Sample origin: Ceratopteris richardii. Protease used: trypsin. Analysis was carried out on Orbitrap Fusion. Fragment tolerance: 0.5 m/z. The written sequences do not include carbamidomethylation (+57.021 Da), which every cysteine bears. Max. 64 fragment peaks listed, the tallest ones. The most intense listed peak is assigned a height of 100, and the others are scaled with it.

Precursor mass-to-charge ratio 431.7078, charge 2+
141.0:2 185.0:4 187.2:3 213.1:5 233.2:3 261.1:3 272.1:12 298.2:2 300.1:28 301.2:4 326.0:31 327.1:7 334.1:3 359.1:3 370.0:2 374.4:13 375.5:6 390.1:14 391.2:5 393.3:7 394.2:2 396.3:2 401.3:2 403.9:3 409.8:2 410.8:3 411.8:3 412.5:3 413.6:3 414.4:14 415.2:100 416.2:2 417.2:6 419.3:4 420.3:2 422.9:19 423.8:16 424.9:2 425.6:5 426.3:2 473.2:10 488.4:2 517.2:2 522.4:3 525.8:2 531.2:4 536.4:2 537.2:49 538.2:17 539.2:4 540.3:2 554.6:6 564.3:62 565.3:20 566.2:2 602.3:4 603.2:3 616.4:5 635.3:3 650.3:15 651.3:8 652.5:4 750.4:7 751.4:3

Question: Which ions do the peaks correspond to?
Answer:
* 390.1 = y3 +YAH
* 537.2 = y4 +F
* 650.3 = y5 +I
* 374.4 = y6(2+) +P
* 213.1 = b2 +DP
* 473.2 = b4 +IF
* 185.0 = a2
* 298.2 = a3
* 326.0 = b3 or y5(2+)
* 422.9 = precursor-H2O(2+)
* 391.2 = y3 isotope
* 538.2 = y4 isotope
* 651.3 = y5 isotope

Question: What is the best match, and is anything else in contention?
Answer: DPIFYAH, probability 90%

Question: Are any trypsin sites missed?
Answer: None present.